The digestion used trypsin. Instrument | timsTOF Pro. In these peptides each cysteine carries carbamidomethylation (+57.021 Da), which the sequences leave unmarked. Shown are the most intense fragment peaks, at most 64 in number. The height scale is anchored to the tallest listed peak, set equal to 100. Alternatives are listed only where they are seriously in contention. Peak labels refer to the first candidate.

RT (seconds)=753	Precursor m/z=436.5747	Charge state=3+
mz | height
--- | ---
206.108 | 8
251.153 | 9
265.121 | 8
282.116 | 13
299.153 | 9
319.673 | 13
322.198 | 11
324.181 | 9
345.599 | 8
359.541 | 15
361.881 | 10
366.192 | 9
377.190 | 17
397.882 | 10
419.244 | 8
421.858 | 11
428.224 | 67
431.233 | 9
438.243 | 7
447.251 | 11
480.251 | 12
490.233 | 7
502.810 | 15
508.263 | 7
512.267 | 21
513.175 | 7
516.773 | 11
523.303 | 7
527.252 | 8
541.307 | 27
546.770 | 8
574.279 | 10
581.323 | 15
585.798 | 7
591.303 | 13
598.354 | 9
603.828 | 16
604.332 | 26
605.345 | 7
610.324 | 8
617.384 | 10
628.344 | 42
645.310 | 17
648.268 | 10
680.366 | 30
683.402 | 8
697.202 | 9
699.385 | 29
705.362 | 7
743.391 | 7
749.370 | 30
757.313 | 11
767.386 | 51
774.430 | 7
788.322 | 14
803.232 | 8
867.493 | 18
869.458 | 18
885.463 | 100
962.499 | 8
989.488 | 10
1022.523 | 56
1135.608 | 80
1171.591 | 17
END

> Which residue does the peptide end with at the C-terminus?
It is lysine (K).

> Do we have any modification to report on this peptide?
Negative.

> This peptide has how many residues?
Length: 12 residues.

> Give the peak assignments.
- y4, 428.224
- y5, 541.307
- y6, 628.344
- y7, 699.385
- y8, 885.463
- y9, 1022.523
- y10, 1135.608
- y11^2, 603.828
- b6, 680.366
- b7, 767.386
- y4-NH3^2, 206.108
- y5-H2O, 523.303
- y6-H2O, 610.324
- b5-H2O, 591.303
- b7-H2O, 749.370
- LH internal, 251.153

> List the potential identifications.
TALHWASISGHK
Estimated confidence: probable, 90%

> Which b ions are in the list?
b6 and b7.

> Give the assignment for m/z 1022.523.
The ion observed at m/z 1022.523 is y9. It represents the last 9 residues (HWASISGHK), charge 1+.